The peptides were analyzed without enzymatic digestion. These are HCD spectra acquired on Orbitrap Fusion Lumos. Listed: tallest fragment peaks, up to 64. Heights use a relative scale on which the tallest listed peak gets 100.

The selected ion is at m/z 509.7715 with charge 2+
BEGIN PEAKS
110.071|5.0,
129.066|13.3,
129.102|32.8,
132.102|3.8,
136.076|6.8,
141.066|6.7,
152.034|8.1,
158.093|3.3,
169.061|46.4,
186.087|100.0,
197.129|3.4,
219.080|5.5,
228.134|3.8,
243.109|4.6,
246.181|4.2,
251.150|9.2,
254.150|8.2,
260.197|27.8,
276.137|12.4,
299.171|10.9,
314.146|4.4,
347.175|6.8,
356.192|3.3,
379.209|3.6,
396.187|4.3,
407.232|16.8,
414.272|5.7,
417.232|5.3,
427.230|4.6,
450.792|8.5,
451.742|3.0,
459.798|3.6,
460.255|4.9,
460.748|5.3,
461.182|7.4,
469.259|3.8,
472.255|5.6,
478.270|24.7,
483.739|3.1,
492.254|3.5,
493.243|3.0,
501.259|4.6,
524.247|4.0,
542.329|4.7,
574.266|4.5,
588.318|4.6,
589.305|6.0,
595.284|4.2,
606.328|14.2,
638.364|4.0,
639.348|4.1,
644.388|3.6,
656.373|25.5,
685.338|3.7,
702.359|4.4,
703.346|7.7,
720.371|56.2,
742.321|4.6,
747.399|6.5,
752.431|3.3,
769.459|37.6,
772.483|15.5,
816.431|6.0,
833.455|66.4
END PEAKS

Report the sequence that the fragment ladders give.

The precursor at m/z 509.7715, charge 2+, has a neutral mass of 1017.528 Da.

y ladder, starting at 19.018 for water plus a proton, read from the C-terminus:
y1 132.102: +113.084 = L/I
y2 260.197: +128.095 = K
y3 407.232: +147.035 = M(+15.99)
y4 478.270: +71.038 = A
y5 606.328: +128.058 = Q
y6 720.371: +114.043 = N
y7 833.455: +113.084 = L/I
What is left from the last y ion to MH+: 185.08 = a gap that fits A + N, or G + Q (order open)

We read the b series from the N-terminus, starting from a proton (1.007):
b2 186.087: +185.080 = a gap that fits A + N, or G + Q (order open)
b3 299.171: +113.084 = L/I

These singly charged ions give only part of the sequence: [185.080]LNQAM[+15.9949]KL. L = Leu or Ile.

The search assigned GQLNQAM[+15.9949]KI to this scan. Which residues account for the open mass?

Gap 185.080 -> GQ (185.080)
Its calculated mass is 1017.528 Da, and the precursor gives 1017.528.

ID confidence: 0.99
Fragment assignments: y1 132.102, a2 158.093, b2-NH3 169.061, b2 186.087, internal AM[+15.9949] 219.080, internal LN 228.134, internal NQ 243.109, y2 260.197, internal M[+15.9949]K 276.137, b3 299.171, internal NQA 314.146, internal AM[+15.9949]K 347.175, internal QLN 356.192, b4-NH3 396.187, y3 407.232, y4-CH4SO 414.272, y7++ 417.232, internal LNQA 427.230, y4-H2O 460.255, internal NQAM[+15.9949] 461.182, y4 478.270, parent-NH3++ 501.259, b5-NH3 524.247, y5-CH4SO 542.329, y5-NH3 589.305, b6-NH3 595.284, y5 606.328, y6-CH4SO 656.373, y6-NH3 703.346, y6 720.371, b7-NH3 742.321, y7-CH4SO 769.459, y7-NH3 816.431, y7 833.455